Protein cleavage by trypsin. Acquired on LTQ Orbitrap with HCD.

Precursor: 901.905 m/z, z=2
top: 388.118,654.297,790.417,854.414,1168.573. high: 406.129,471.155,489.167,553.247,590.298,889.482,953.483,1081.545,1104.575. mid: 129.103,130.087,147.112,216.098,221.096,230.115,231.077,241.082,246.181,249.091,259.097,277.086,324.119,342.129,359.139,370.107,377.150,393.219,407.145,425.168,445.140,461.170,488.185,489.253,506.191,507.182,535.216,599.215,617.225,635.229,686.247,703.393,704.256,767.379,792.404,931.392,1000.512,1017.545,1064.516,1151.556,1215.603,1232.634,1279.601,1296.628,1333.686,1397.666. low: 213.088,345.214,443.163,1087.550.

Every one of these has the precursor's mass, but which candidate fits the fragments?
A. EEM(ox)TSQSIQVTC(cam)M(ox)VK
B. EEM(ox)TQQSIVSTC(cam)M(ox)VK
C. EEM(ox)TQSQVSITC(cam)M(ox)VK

C, which is EEM(ox)TQSQVSITC(cam)M(ox)VK. b and y ions with a match: 11 for A, 13 for B and 16 for C.

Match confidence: 99%
Assigned peaks:
147.112 y1
246.181 y2
393.219 y3
553.247 y4
654.297 y5
767.379 y6
854.414 y7
953.483 y8
1081.545 y9
1168.573 y10
1296.628 y11
1397.666 y12
259.097 b2
406.129 b3
507.182 b4
635.229 b5
129.103 y1-H2O
130.087 y1-NH3
489.253 y4-CH4SO
590.298 y5-CH4SO
790.417 y7-CH4SO
889.482 y8-CH4SO
1017.545 y9-CH4SO
1064.516 y9-NH3
1104.575 y10-CH4SO
1151.556 y10-NH3
1232.634 y11-CH4SO
1279.601 y11-NH3
1333.686 y12-CH4SO
241.082 b2-H2O
342.129 b3-CH4SO
388.118 b3-H2O
489.167 b4-H2O
617.225 b5-H2O
704.256 b6-H2O
931.392 b8-H2O
216.098 internal-QS
221.096 internal-M(ox)T-CO
230.115 internal-TQ
249.091 internal-M(ox)T
277.086 internal-EM(ox)
359.139 internal-M(ox)TQ-H2O
377.150 internal-M(ox)TQ
407.145 internal-C(cam)M(ox)V
506.191 internal-EM(ox)TQ